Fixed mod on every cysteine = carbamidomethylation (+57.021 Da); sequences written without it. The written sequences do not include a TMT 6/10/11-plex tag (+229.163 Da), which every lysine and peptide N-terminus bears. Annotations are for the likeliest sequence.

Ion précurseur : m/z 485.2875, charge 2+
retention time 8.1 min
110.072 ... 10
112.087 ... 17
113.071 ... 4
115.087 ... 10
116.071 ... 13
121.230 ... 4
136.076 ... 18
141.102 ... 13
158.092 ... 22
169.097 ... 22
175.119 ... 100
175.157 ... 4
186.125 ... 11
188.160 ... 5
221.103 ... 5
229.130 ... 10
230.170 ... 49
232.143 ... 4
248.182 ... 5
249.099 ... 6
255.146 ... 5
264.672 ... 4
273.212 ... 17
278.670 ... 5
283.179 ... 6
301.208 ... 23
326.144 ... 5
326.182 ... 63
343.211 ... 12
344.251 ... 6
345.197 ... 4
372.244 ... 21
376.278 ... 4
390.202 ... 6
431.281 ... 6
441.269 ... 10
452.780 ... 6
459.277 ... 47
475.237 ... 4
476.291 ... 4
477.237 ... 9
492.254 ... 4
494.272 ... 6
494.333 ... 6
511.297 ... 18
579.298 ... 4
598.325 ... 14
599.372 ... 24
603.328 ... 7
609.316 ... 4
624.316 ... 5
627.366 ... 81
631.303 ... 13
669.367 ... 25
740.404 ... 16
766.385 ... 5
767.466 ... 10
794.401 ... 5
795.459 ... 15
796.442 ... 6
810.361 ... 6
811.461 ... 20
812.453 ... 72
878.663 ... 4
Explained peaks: 175.119 = y1, 343.211 = y3, 511.297 = y5, 598.325 = y6, 669.367 = y7, 301.208 = b1, 372.244 = b2, 459.277 = b3, 627.366 = b5, 795.459 = b7, 158.092 = y1-NH3, 229.130 = y2-NH3, 326.182 = y3-NH3, 494.272 = y5-NH3, 441.269 = b3-H2O, 273.212 = a1, 344.251 = a2, 431.281 = a3, 599.372 = a5, 767.466 = a7, 141.102 = PA-CO internal, 169.097 = PA internal, 112.087 = imm. R-NH3, 230.170 = whole tag
Putative peptide: AASPAPAR
Match confidence: 95%
Theoretical neutral mass: 968.5606 Da
Precursor mass error: -0.2 ppm
Share of listed intensity explained: 65%
Bond coverage: 5 of 7
From protein: Fatty acid amide hydrolase 2 (FAAH2, A0A8V0YXV3)
Protein positions: 36-43
Organism: Gallus gallus

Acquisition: Taxon: Gallus gallus. Sample details: strain: specific-pathogen-free chicken; material: bursa of Fabricius; fraction: 5. Enzyme: trypsin. Fragmentation by HCD; spectra measured on Q Exactive Plus.